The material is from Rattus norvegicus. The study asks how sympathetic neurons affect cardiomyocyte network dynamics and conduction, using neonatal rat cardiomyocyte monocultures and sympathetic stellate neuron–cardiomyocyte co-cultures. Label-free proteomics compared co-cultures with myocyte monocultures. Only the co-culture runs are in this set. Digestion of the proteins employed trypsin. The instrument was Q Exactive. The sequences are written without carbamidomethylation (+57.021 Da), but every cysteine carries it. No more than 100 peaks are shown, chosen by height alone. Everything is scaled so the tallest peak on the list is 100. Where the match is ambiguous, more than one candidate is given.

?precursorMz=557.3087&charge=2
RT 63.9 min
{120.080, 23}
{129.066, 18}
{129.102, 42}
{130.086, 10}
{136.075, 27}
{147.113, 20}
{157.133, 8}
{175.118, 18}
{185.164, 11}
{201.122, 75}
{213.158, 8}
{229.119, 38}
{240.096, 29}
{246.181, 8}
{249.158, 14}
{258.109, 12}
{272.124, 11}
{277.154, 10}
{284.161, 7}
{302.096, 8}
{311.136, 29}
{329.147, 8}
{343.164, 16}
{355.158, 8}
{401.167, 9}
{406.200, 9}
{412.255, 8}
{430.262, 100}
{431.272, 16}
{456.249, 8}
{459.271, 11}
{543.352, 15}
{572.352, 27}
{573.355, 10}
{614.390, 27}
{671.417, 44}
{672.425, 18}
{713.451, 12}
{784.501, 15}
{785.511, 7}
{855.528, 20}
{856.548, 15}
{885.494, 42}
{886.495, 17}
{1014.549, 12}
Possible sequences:
  VEGDVALPSVK [confident]
Mass error: -4.4 ppm; Explained intensity: 52%; Cleavages seen: 8 of 10; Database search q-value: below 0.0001; Source protein: AHNAK nucleoprotein 2 (Ahnak2, A0A8I6AAE1); Precursor neutral mass: 1112.603 Da
Peak annotations:
129.10 y1-H2O
130.09 y1-NH3
147.11 y1
201.12 a2
229.12 b2
246.18 y2
272.12 GDV internal
284.16 PSV internal
343.16 GDVA internal
401.17 b4
412.26 y4-H2O
430.26 y4
543.35 y5
614.39 y6
713.45 y7
885.49 y9
886.50 y9 13C
1014.55 y10